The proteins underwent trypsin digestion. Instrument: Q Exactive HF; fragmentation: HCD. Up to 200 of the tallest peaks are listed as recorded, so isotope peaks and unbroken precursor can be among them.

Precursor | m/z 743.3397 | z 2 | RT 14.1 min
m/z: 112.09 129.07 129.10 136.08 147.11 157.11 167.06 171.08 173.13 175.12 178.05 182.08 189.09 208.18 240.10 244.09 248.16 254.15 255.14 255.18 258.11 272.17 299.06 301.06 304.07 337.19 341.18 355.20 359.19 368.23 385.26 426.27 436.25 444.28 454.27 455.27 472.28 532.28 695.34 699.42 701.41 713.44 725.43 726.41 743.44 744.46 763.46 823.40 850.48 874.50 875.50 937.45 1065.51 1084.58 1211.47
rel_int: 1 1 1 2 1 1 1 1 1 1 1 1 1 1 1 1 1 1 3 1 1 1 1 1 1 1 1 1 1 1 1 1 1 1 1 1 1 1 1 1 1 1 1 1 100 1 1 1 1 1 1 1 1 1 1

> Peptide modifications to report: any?
Yes, the peptide bears acetylation on the N-terminus.

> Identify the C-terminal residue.
R = arginine.

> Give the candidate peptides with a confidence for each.
[Acetyl]-SQYQNQYGAQTR, high

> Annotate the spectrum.
175.12 [y1], 532.28 [y5], 695.34 [y6], 823.40 [y7], 937.45 [y8], 1065.51 [y9], 258.11 [b2], 157.11 [y1-H2O], 240.10 [b2-H2O], 112.09 [imm(R-NH3)], 136.08 [imm(Y)]